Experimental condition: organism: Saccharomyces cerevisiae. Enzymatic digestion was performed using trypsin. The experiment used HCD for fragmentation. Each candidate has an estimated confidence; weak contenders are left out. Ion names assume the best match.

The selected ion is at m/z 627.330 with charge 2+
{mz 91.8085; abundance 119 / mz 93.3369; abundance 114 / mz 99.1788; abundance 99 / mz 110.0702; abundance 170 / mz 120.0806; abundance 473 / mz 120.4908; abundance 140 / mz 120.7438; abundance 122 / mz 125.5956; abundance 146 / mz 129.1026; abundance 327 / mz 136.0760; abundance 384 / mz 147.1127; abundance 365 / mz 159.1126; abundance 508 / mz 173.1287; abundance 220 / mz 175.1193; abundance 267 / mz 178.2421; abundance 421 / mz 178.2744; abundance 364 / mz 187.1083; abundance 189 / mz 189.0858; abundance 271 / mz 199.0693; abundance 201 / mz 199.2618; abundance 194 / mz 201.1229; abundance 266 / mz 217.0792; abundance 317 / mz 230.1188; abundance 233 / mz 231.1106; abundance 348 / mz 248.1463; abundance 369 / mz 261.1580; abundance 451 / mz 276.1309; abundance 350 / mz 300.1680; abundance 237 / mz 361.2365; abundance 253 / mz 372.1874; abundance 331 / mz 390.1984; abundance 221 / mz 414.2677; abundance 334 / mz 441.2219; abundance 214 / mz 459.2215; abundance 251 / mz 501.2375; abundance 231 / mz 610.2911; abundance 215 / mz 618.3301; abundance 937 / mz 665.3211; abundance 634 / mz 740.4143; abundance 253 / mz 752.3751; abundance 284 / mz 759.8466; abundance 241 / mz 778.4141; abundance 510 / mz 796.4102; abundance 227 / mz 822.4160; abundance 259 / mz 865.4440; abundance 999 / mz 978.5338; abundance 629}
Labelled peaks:
y1 +K	147.1127
y2 +N	261.1580
y3 +E	390.1984
y5 +FQ	665.3211
y6 +L	778.4141
y7 +S	865.4440
y8 +L	978.5338
b2 +QF	276.1309
y1-H2O	129.1026
y4-NH3	501.2375
b3-NH3	372.1874
b4-NH3	459.2215
precursor-H2O 2+	618.3301
int LS-CO	173.1287
int LS	201.1229
imm. F	120.0806
Suggested sequence: QFLSLFQENK 99%
Modifications: none | Molecular formula: C58H88N14O17 | Calculated mass: 1252.6452 Da | Matched intensity: 49% | Bonds covered: 7 of 9 | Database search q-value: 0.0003 | Measured neutral mass: 1252.645 Da